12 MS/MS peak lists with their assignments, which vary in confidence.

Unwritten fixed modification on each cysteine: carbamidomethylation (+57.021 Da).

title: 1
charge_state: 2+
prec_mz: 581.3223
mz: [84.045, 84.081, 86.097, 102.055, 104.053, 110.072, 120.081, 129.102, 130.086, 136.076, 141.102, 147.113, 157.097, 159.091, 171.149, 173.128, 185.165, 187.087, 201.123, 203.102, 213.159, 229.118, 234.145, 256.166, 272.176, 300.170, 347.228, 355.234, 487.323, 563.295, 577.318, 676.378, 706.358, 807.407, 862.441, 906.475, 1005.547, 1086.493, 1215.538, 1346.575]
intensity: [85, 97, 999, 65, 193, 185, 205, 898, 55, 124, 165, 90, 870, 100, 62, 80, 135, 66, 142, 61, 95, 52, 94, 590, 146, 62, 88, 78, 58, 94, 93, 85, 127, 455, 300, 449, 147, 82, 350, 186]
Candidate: (+43.01)-IVVTETELSK
Reliability: 0.90
Modified residues: carbamylation on the N-terminus | Precursor error: +1.0 ppm | Backbone bonds with an ion: 8 of 9 | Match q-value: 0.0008 | Measured neutral mass: 1160.630 Da | Order taken from the database: T6-E7
What each peak is:
| m/z | ion |
|---|---|
| 147.113 | y1 |
| 234.145 | y2 |
| 347.228 | y3 |
| 577.318 | y5 |
| 706.358 | y6 |
| 807.407 | y7 |
| 906.475 | y8 |
| 1005.547 | y9 |
| 157.097 | b1 |
| 256.166 | b2 |
| 355.234 | b3 |
| 130.086 | y1-NH3 |
| 129.102 | a1 |
| 173.128 | int VT-CO |
| 201.123 | int VT |
| 84.045 | imm E-H2O |
| 84.081 | imm K-NH3 |
| 86.097 | imm L/I |
| 102.055 | imm E |

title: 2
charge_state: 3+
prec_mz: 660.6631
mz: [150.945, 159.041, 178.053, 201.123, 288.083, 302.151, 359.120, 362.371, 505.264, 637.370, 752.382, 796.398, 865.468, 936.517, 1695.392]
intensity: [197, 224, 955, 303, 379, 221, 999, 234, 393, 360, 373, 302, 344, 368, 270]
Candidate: (+43.01)-DEAIDLMNVALDSYVIR
Reliability: 0.40
Measured neutral mass: 1978.967 Da
What each peak is:
| m/z | ion |
|---|---|
| 637.370 | y5 |
| 752.382 | y6 |
| 865.468 | y7 |
| 936.517 | y8 |
| 159.041 | b1 |
| 288.083 | b2 |
| 359.120 | b3 |

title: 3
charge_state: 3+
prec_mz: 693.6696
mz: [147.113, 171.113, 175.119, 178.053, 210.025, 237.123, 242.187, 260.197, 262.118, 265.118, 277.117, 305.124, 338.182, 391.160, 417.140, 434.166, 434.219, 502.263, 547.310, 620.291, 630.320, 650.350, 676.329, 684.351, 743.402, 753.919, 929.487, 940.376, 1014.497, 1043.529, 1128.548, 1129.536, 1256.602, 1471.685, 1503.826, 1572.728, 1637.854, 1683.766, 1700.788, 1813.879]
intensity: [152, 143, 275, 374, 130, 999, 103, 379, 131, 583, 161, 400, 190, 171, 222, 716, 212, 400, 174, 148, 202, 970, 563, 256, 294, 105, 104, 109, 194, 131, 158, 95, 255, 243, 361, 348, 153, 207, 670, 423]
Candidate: TYIGATSQQNGCLHLCVR isolated at M+1
Reliability: 0.99
Modified residues: only the fixed ones | Backbone bonds with an ion: 11 of 17 | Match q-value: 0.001 | Measured neutral mass: 2077.987 Da (M+1 peak) | Order taken from the database: T1-Y2, G4-A5, S7-Q8, G11-L13, C16-V17
What each peak is:
| m/z | ion |
|---|---|
| 175.119 | y1 |
| 434.219 | y3 |
| 547.310 | y4 |
| 684.351 | y5 |
| 1014.497 | y8 |
| 1128.548 | y9 |
| 1256.602 | y10 |
| 1471.685 | y12 |
| 1572.728 | y13 |
| 1700.788 | y15 |
| 1813.879 | y16 |
| 265.118 | b2 |
| 620.291 | y10-NH3++ |
| 1683.766 | y15-NH3 |
| 676.329 | b7-H2O |
| 237.123 | a2 |
| 171.113 | int IG |

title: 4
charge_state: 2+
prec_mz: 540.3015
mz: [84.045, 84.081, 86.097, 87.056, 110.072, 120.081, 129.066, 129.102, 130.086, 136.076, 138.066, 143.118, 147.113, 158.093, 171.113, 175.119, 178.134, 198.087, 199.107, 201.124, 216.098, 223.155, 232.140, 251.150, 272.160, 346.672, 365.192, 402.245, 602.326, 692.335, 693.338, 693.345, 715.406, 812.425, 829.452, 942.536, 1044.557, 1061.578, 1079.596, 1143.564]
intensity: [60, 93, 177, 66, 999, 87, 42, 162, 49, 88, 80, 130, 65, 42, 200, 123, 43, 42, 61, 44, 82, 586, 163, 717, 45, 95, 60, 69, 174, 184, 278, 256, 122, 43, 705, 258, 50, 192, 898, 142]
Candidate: HLNIAEVGAR
Reliability: 0.99
Modified residues: none | Precursor error: +0.1 ppm | Backbone bonds with an ion: 6 of 9 | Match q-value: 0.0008 | Measured neutral mass: 1078.588 Da | Order taken from the database: A5-E6, V7-A9
What each peak is:
| m/z | ion |
|---|---|
| 175.119 | y1 |
| 402.245 | y4 |
| 602.326 | y6 |
| 715.406 | y7 |
| 829.452 | y8 |
| 942.536 | y9 |
| 251.150 | b2 |
| 365.192 | b3 |
| 158.093 | y1-NH3 |
| 812.425 | y8-NH3 |
| 223.155 | a2 |
| 1079.596 | precursor |
| 129.066 | int GA |
| 84.045 | imm E-H2O |
| 86.097 | imm L/I |
| 87.056 | imm N |
| 110.072 | imm H |

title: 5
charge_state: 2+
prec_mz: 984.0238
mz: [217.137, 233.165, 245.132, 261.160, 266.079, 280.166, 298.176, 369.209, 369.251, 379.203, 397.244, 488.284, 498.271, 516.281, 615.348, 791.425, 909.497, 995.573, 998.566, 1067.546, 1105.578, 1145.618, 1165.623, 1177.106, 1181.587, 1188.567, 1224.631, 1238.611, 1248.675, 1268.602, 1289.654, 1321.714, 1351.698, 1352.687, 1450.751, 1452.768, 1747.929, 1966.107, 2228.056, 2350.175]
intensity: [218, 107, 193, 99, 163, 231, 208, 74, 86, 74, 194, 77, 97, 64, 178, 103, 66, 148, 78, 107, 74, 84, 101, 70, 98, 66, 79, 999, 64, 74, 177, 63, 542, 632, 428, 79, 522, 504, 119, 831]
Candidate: AFPSLVIGNFEGLLEMTK isolated at M+1
Reliability: 0.90
Modified residues: none | Backbone bonds with an ion: 8 of 17 | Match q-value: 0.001 | Measured neutral mass: 1966.033 Da (M+1 peak) | Order taken from the database: A1-F2, P3-L5, F10-E11, G12-E15, M16-K18
What each peak is:
| m/z | ion |
|---|---|
| 379.203 | y3 |
| 791.425 | y7 |
| 1067.546 | y9 |
| 1181.587 | y10 |
| 1238.611 | y11 |
| 1351.698 | y12 |
| 1450.751 | y13 |
| 1747.929 | y16 |
| 516.281 | b5 |
| 615.348 | b6 |
| 498.271 | b5-H2O |
| 488.284 | a5 |
| 280.166 | int PSL-H2O |
| 298.176 | int PSL |
| 397.244 | int PSLV |

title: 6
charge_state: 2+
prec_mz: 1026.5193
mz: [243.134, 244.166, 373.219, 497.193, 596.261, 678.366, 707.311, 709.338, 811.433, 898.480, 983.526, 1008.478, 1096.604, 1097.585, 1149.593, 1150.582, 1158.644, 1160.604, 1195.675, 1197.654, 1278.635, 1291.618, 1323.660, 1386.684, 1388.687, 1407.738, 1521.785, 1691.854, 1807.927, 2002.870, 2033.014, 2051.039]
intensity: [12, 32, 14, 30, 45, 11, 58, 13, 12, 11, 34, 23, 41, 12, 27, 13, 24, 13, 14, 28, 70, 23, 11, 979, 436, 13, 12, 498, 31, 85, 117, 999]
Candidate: LESSLNKETLQEAMTSLR isolated at M+2
Reliability: 0.30
Next best: LESSLN(+0.98)KETLQEAMTSLR isolated at M+1, probability 0.25; LESSLNKETLQ(+0.98)EAMTSLR isolated at M+1, probability 0.05
Deamidation and a 13C precursor both add about 1 Da.
Measured neutral mass: 2051.024 Da (M+2 peak)
What each peak is, taking the likeliest candidate:
| m/z | ion |
|---|---|
| 678.366 | y6 |
| 1149.593 | y10 |
| 1278.635 | y11 |
| 1807.927 | y16 |
| 243.134 | b2 |
| 1097.585 | b10-H2O |

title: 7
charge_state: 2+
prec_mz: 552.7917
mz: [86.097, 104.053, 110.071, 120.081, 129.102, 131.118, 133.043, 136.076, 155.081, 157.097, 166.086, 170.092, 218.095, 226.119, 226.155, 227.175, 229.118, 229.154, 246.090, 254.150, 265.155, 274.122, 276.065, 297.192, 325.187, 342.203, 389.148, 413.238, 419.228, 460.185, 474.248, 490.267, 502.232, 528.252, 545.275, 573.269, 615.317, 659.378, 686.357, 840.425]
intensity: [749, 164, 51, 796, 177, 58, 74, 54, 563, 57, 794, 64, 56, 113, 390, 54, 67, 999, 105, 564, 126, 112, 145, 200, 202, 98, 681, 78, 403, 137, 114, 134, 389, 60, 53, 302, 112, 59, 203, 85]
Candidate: ICDLIAPGVF
Reliability: 0.99
Modified residues: only the fixed ones | Precursor error: +0.3 ppm | Backbone bonds with an ion: 7 of 9 | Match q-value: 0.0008 | Measured neutral mass: 1103.569 Da | Order taken from the database: I1-C2, P7-G8
What each peak is:
| m/z | ion |
|---|---|
| 166.086 | y1 |
| 265.155 | y2 |
| 419.228 | y4 |
| 490.267 | y5 |
| 274.122 | b2 |
| 389.148 | b3 |
| 502.232 | b4 |
| 615.317 | b5 |
| 686.357 | b6 |
| 840.425 | b8 |
| 129.102 | int GV-CO |
| 155.081 | int PG |
| 157.097 | int GV |
| 226.119 | int APG |
| 227.175 | int LI |
| 229.118 | int DL |
| 254.150 | int PGV |
| 276.065 | int CD |
| 325.187 | int APGV |
| 342.203 | int DLI |
| 413.238 | int DLIA |
| 86.097 | imm L/I |
| 120.081 | imm F |
| 133.043 | imm C(cam) |

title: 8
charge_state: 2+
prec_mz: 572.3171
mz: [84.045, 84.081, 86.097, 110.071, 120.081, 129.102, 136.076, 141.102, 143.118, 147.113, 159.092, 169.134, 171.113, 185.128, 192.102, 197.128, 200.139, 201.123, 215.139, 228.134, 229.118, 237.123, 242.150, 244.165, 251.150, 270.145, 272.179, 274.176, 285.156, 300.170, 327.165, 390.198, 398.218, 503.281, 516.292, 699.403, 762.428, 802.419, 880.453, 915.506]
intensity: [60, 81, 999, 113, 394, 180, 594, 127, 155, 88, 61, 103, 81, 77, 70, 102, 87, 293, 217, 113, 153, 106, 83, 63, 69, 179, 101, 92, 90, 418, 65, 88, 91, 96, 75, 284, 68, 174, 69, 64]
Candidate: EVLEGIISQGV
Reliability: 0.50
Measured neutral mass: 1142.620 Da
What each peak is:
| m/z | ion |
|---|---|
| 390.198 | y4 |
| 503.281 | y5 |
| 802.419 | y8 |
| 915.506 | y9 |
| 229.118 | b2 |
| 285.156 | y3-H2O |
| 201.123 | a2 |
| 84.045 | imm E-H2O |
| 86.097 | imm L/I |

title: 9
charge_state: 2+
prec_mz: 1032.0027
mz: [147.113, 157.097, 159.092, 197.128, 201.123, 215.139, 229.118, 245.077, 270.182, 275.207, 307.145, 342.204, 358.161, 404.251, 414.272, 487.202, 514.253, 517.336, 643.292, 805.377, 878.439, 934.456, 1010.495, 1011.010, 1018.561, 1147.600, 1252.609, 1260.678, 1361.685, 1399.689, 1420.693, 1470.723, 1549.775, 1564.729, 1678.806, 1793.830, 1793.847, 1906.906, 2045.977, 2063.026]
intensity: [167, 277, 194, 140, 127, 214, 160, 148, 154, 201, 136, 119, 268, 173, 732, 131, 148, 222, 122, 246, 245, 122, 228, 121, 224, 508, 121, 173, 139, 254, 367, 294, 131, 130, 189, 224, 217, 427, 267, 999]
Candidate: (+43.01)-IIDEECIEMEQIIEKK
Reliability: 0.85
Modified residues: carbamylation on the N-terminus | Precursor error: -2.6 ppm | Backbone bonds with an ion: 12 of 15 | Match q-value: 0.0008 | Measured neutral mass: 2061.991 Da | Order taken from the database: M9-I12
What each peak is:
| m/z | ion |
|---|---|
| 147.113 | y1 |
| 275.207 | y2 |
| 404.251 | y3 |
| 517.336 | y4 |
| 1018.561 | y8 |
| 1147.600 | y9 |
| 1260.678 | y10 |
| 1549.775 | y12 |
| 1678.806 | y13 |
| 1793.830 | y14 |
| 1906.906 | y15 |
| 157.097 | b1 |
| 270.182 | b2 |
| 514.253 | b4 |
| 643.292 | b5 |
| 358.161 | int IDE |
| 487.202 | int IDEE |

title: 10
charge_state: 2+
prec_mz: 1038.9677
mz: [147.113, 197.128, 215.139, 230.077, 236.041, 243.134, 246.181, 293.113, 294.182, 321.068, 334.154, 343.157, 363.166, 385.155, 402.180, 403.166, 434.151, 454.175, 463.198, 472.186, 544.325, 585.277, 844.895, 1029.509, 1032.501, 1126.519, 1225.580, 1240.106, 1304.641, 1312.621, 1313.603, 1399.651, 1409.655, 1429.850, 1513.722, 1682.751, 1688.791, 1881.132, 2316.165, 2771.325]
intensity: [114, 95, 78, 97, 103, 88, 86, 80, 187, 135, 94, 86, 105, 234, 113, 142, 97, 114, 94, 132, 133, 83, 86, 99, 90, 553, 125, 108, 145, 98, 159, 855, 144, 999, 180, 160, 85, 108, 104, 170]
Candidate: ELCCISSVYQCMHLFK isolated at M+2
Reliability: 0.99
Modified residues: only the fixed ones | Backbone bonds with an ion: 9 of 15 | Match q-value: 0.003 | Measured neutral mass: 2075.921 Da (M+2 peak) | Order taken from the database: E1-L2, C4-I5, Y9-M12, H13-L14
What each peak is:
| m/z | ion |
|---|---|
| 147.113 | y1 |
| 294.182 | y2 |
| 544.325 | y4 |
| 1126.519 | y8 |
| 1225.580 | y9 |
| 1312.621 | y10 |
| 1399.651 | y11 |
| 243.134 | b2 |
| 403.166 | b3 |
| 385.155 | b3-H2O |
| 215.139 | a2 |
| 434.151 | int LCC |

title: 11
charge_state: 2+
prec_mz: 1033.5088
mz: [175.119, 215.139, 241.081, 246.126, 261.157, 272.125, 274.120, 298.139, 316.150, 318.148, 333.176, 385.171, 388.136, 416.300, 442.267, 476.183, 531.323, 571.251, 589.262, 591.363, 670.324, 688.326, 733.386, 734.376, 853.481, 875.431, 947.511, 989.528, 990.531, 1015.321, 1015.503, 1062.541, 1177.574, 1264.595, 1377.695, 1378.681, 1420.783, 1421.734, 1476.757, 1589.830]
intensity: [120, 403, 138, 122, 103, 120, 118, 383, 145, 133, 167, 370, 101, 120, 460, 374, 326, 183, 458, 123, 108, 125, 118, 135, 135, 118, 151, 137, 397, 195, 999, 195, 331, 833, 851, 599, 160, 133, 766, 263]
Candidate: DTVCIVLSDDTISDDKIR isolated at M+1
Reliability: 0.99
Modified residues: only the fixed ones | Backbone bonds with an ion: 12 of 17 | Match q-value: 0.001 | Measured neutral mass: 2065.003 Da (M+1 peak) | Order taken from the database: D1-V3, T11-I12, S13-D14, K16-I17
What each peak is:
| m/z | ion |
|---|---|
| 175.119 | y1 |
| 416.300 | y3 |
| 531.323 | y4 |
| 733.386 | y6 |
| 947.511 | y8 |
| 1062.541 | y9 |
| 1177.574 | y10 |
| 1264.595 | y11 |
| 1377.695 | y12 |
| 1476.757 | y13 |
| 1589.830 | y14 |
| 875.431 | y15++ |
| 316.150 | b3 |
| 476.183 | b4 |
| 589.262 | b5 |
| 688.326 | b6 |
| 298.139 | b3-H2O |
| 571.251 | b5-H2O |
| 670.324 | b6-H2O |
| 215.139 | int TI |
| 246.126 | int CI-CO |
| 274.120 | int CI |

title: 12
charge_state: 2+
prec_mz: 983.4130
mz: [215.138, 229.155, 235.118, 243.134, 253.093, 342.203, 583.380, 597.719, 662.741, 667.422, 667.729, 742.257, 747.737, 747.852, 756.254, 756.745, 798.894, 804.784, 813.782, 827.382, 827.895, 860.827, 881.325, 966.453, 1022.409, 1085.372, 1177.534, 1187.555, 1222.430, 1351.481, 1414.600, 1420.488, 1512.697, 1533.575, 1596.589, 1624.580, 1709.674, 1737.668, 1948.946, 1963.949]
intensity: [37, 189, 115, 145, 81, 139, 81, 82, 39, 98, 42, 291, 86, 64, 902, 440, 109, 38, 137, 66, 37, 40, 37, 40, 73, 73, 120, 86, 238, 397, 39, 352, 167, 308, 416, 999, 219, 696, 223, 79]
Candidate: RCCYNGCNHECLIPI
Reliability: 0.90
Modified residues: only the fixed ones | Precursor error: +0.0 ppm | Backbone bonds with an ion: 6 of 14 | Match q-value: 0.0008 | Measured neutral mass: 1964.811 Da | Order taken from the database: R1-N8, P14-I15
What each peak is:
| m/z | ion |
|---|---|
| 229.155 | y2 |
| 1085.372 | b8 |
| 1222.430 | b9 |
| 1351.481 | b10 |
| 756.254 | b11++ |
| 1624.580 | b12 |
| 1737.668 | b13 |
| 667.729 | b10-NH3++ |
| 747.737 | b11-NH3++ |
| 860.827 | b13-NH3++ |
| 1596.589 | a12 |
| 1709.674 | a13 |

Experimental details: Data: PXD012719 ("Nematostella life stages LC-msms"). Species: Nematostella vectensis. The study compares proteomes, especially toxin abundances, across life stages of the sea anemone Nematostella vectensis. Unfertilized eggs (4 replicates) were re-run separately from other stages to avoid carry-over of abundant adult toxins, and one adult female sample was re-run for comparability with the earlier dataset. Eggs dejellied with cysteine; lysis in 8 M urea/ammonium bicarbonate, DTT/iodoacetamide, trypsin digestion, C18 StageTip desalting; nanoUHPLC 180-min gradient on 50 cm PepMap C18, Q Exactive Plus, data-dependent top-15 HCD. The proteins were cleaved with trypsin. The software merged each recognised isotope cluster into one peak at charge 1.